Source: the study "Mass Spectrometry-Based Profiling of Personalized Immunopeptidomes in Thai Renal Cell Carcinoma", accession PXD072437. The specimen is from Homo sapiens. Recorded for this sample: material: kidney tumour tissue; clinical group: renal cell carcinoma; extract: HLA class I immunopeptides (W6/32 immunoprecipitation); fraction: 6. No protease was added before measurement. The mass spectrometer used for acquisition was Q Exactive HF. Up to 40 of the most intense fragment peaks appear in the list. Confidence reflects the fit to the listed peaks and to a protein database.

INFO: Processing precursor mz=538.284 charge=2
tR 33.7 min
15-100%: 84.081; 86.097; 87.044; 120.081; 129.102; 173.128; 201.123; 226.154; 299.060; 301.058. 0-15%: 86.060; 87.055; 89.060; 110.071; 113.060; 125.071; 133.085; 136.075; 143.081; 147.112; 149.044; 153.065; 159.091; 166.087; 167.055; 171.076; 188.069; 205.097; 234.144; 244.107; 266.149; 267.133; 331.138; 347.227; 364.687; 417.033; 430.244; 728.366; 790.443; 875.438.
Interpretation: SLFPNSPKW - 95%
PTMs: none
Elemental formula: C52H74N12O13
Calculated mass: 1074.5498 Da
Explained intensity: 54%
Bonds covered: 4 of 8
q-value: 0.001
Measured neutral mass: 1074.553 Da
Order not fixed by the main ion series: S1-L2, P4-S6, P7-K8
Interpreted peaks: 86.097 -> immonium L/I, 120.081 -> immonium F, 173.128 -> a(2), 201.123 -> b(2), 84.081 -> immonium K-NH3, 226.154 -> internal-PK, 159.091 -> immonium W, 430.244 -> y(3), 728.366 -> y(6), 87.055 -> immonium N, 364.687 -> y(6)++, 875.438 -> y(7), 205.097 -> y(1)